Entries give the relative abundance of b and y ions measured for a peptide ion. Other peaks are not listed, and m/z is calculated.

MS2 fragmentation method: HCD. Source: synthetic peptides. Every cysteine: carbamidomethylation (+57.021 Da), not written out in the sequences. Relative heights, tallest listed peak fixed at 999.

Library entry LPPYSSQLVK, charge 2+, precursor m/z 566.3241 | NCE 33
147.113 86 y1
211.144 155 b2
246.181 38 y2
308.197 7 b3
359.265 20 y3
461.256 254 y8(2+)
471.260 6 b4
487.324 14 y4
509.782 999 y9(2+)
574.356 33 y5
661.388 123 y6
773.383 104 b7
824.451 125 y7
921.504 975 y8
1018.557 35 y9

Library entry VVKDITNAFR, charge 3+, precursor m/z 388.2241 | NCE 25
175.119 162 y1
197.116 26 y3(2+)
199.144 183 b2
254.137 27 y4(2+)
304.661 48 y5(2+)
322.187 426 y2
327.239 13 b3
328.703 47 b6(2+)
393.224 682 y3
442.266 150 b4
482.764 937 y8(2+)
507.267 999 y4
532.298 533 y9(2+)
555.350 143 b5
608.315 270 y5
656.398 73 b6
721.399 144 y6
770.441 24 b7
836.426 591 y7

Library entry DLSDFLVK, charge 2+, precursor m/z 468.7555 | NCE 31
147.113 146 y1
229.118 171 b2
246.181 216 y2
316.150 24 b3
359.265 85 y3
411.242 6 y7(2+)
431.177 8 b4
506.334 202 y4
578.246 11 b5
621.361 117 y5
708.393 999 y6
821.477 49 y7

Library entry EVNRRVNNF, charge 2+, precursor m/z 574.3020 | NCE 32
166.086 204 y1
229.118 138 b2
280.129 203 y2
328.185 180 b5(2+)
377.720 89 b6(2+)
394.172 73 y3
403.225 78 y6(2+)
434.741 281 b7(2+)
460.246 88 y7(2+)
491.762 844 b8(2+)
499.262 112 b4
509.781 999 y8(2+)
649.342 154 y5
655.363 63 b5

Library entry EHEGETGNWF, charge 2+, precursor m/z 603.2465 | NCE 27
166.086 978 y1
267.109 113 b2
352.166 178 y2
396.151 95 b3
427.667 33 b8(2+)
453.173 33 b4
520.707 99 b9(2+)
582.215 144 b5
683.263 120 b6
740.285 115 b7
854.328 999 b8
1040.407 286 b9

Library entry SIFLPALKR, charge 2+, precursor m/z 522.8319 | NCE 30
175.119 71 y1
201.123 278 b2
292.698 225 y5(2+)
348.192 450 b3
349.240 56 y6(2+)
416.298 7 y3
422.774 165 y7(2+)
461.276 37 b4
479.316 28 y8(2+)
487.335 25 y4
584.388 999 y5
697.472 200 y6
742.450 9 b7
844.540 517 y7

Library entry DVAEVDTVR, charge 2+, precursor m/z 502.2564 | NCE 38
175.119 298 y1
215.103 578 b2
274.187 68 y2
286.140 119 b3
295.169 4 y5(2+)
375.235 576 y3
415.182 48 b4
490.262 323 y4
589.330 626 y5
718.373 367 y6
789.410 999 y7

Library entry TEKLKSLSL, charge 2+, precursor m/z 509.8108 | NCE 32
132.102 473 y1
219.134 851 y2
231.098 549 b2
359.193 121 b3
394.766 487 y7(2+)
400.747 79 b7(2+)
419.250 35 y4
444.263 218 b8(2+)
459.287 48 y8(2+)
472.277 212 b4
547.345 400 y5
600.372 52 b5
660.429 629 y6
687.404 126 b6
788.524 999 y7
800.488 197 b7
887.520 119 b8
917.567 71 y8

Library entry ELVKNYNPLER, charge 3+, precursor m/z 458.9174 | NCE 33
175.119 201 y1
243.134 50 b2
257.653 289 y4(2+)
304.162 145 y2
417.246 230 y3
431.227 4 b7(2+)
470.297 4 b4
514.298 999 y4
517.275 69 y8(2+)
536.295 6 b9(2+)
566.809 30 y9(2+)
584.340 31 b5
623.351 7 y10(2+)
628.341 57 y5
747.404 26 b6
791.405 38 y6
861.446 10 b7
905.448 90 y7
1033.542 8 y8

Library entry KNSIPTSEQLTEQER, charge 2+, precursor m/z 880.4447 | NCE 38
175.119 87 y1
243.145 99 b2
304.162 17 y2
330.177 67 b3
432.220 77 y3
443.261 38 b4
561.263 27 y4
659.318 15 y11(2+)
662.310 50 y5
775.394 39 y6
903.453 89 y7
1032.496 39 y8
1119.528 87 y9
1220.575 73 y10
1317.628 999 y11
1430.712 43 y12
1517.744 60 y13
1631.787 31 y14